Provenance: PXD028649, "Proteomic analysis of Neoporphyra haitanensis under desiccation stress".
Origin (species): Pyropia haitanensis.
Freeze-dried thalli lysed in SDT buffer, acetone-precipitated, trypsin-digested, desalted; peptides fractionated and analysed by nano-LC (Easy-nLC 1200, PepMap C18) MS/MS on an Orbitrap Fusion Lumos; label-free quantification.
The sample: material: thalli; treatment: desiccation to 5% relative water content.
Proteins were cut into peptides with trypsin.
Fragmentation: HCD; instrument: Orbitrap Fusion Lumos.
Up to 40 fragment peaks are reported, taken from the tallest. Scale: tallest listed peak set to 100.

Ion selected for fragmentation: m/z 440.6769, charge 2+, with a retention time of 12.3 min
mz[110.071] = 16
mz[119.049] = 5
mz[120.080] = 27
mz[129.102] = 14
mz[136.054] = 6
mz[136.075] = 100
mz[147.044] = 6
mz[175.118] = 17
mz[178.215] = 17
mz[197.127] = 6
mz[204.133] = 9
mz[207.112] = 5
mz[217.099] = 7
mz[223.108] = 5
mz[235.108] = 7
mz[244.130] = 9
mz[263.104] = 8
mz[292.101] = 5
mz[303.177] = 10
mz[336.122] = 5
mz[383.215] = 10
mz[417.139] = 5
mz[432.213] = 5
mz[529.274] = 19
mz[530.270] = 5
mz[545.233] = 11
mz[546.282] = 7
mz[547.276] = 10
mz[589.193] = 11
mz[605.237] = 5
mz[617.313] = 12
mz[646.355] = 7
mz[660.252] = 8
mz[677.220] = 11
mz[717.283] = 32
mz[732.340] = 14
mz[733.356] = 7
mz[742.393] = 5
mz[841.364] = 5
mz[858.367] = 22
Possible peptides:
#1 YGDFGDGK with a sodium ion in place of a proton (+21.982 Da); the site is not settled: 90%
Peaks accounted for:
120.080	imm(F)
129.102	y_1-H2O
136.075	imm(Y)
204.133	y_2
235.108	DF-CO internal
263.104	DF internal
336.122	b_3
545.233	y_5
660.252	y_6
677.220	b_6
717.283	y_7